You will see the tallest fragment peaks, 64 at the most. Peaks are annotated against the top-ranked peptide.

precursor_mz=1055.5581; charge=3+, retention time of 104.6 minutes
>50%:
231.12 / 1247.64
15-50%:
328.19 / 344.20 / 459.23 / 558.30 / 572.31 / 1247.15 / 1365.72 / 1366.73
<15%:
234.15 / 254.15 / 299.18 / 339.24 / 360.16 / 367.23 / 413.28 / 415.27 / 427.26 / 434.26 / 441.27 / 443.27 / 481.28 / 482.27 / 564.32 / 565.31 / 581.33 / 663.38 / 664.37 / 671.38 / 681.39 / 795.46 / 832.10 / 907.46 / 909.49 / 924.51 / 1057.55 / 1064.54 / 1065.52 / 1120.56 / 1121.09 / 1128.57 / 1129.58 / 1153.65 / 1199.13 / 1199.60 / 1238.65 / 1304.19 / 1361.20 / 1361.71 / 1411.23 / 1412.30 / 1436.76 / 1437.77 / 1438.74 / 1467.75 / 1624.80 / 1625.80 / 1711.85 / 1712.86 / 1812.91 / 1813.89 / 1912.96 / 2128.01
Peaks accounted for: -
Ranking: unidentified
Precursor neutral mass: 3163.652 Da

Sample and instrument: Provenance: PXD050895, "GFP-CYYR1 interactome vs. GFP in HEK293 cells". Biological source: Homo sapiens. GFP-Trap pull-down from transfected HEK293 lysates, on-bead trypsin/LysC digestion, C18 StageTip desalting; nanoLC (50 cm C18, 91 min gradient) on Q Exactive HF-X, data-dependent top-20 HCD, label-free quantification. Recorded for this sample: strain: HEK293; material: cell lysate; extract: GFP-Trap affinity pull-down. enzyme=trypsin. Spectra were recorded on Q Exactive HF-X using HCD fragmentation.